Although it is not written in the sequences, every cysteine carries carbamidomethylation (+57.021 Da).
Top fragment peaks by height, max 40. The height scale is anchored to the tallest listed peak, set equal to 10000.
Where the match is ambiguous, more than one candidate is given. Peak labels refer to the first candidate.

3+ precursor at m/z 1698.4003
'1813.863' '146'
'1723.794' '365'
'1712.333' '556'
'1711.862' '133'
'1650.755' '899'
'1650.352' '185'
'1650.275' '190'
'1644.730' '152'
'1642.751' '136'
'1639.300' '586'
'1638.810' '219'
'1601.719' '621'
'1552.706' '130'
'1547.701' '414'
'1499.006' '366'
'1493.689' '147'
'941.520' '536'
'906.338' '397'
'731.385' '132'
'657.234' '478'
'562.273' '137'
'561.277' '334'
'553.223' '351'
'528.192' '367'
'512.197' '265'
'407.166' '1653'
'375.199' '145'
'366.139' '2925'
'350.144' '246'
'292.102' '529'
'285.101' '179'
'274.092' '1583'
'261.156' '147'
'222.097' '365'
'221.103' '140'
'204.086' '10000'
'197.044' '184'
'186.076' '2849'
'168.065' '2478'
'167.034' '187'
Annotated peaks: no ion series assigned
Shortlist: not identified

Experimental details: Digestion: trypsin. Precursor fragmentation: HCD.